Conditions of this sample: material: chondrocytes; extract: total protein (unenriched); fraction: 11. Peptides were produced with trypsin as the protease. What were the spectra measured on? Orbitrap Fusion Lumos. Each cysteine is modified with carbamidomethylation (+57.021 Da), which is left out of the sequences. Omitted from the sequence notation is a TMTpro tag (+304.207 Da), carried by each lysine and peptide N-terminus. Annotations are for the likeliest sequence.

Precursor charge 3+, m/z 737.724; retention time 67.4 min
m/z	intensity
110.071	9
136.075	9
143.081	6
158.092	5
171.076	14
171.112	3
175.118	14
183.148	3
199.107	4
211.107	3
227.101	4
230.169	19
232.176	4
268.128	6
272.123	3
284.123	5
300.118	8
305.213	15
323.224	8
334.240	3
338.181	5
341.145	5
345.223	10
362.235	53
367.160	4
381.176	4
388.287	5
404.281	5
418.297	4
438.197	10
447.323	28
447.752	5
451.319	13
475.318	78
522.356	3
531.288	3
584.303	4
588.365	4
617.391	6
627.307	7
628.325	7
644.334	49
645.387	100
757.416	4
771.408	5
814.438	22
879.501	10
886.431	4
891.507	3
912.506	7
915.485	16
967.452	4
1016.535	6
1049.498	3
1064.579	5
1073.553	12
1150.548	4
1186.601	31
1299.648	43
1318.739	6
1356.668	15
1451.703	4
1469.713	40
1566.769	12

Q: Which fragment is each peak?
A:
  175.12 y1 +R
  345.22 y3 +LG
  531.29 y5 +GE
  644.33 y6 +P[Oxidation]
  757.42 y7 +L
  814.44 y8 +G
  915.49 y9 +T
  1016.54 y10 +T
  1073.55 y11 +G
  1186.60 y12 +P[Oxidation]
  1299.65 y13 +P[Oxidation]
  1356.67 y14 +G
  1469.71 y15 +P[Oxidation]
  1566.77 y16 +P
  362.24 b1 +G
  475.32 b2 +I
  588.37 b3 +P[Oxidation]
  645.39 b4 +G
  912.51 b7 +PP[Oxidation]G
  158.09 y1-17
  627.31 y6-17
  1451.70 y15-18
  334.24 a1
  447.32 a2
  617.39 a4
  143.08 int(P[Oxidation]G-28)
  171.08 int(P[Oxidation]G)
  171.11 int(GL)
  199.11 int(P[Oxidation]P[Oxidation]-28)
  211.11 int(PP[Oxidation])
  227.10 int(P[Oxidation]P[Oxidation])
  268.13 int(P[Oxidation]GP)
  272.12 int(P[Oxidation]GT)
  284.12 int(P[Oxidation]GP[Oxidation])
  300.12 int(P[Oxidation]GE)
  341.15 int(GP[Oxidation]P[Oxidation]G)
  381.18 int(P[Oxidation]GPP[Oxidation])
  438.20 int(P[Oxidation]GPP[Oxidation]G)
  305.21 cleaved tag

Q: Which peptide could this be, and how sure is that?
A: {"GIP[Oxidation]GPP[Oxidation]GP[Oxidation]P[Oxidation]GTTGLP[Oxidation]GELGR": "90%"}